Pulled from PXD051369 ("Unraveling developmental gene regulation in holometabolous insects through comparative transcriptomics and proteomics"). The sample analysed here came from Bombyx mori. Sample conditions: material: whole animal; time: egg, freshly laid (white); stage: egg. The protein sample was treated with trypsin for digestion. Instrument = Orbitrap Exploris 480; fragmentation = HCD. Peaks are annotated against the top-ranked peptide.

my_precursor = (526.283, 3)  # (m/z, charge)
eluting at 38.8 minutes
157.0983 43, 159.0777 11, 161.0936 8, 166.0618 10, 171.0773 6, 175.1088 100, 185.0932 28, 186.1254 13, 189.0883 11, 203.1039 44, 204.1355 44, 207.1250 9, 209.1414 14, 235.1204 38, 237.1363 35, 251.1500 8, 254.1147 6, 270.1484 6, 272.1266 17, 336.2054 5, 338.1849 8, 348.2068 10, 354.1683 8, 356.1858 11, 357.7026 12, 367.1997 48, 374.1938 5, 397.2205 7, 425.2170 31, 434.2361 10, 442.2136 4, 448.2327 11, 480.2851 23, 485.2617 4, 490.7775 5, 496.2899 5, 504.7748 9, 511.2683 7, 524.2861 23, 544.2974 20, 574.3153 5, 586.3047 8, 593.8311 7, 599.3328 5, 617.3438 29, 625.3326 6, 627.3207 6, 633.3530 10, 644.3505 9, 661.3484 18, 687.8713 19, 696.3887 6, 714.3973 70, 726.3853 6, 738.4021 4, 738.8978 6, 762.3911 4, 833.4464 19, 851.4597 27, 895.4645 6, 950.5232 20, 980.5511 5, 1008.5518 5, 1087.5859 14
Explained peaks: y2 = 204.1355, y3 = 367.1997, y4 = 480.2851, y5 = 617.3438, y6 = 714.3973, y6^2 = 357.7026, y7 = 851.4597, y8 = 950.5232, y9 = 1087.5859, y9^2 = 544.2974, y10^2 = 593.8311, y11^2 = 644.3505, y12^2 = 687.8713, y13^2 = 738.4021, b2 = 203.1039, b7 = 726.3853, y2-H2O = 186.1254, b2-H2O = 185.0932, b3-H2O = 272.1266, a2 = 175.1088, int(TS-CO) = 161.0936, int(TS-H2O) = 171.0773, int(TS) = 189.0883, int(HP-CO) = 207.1250, int(VH-CO) = 209.1414, int(HP) = 235.1204, int(VH) = 237.1363, int(HL) = 251.1500, int(VHV) = 336.2054, int(TVH) = 338.1849, int(PHL) = 348.2068, int(HVH) = 374.1938, int(STVH) = 425.2170, int(HPHL) = 485.2617, int(PHLY) = 511.2683, y13^2+i = 738.8978
Peptide call: TTSTVHVHPHLYGK
How sure: 99%
Mods: none
Elemental formula: C71H109N21O20
Matched intensity: 73%
Cleavages seen: 12 of 13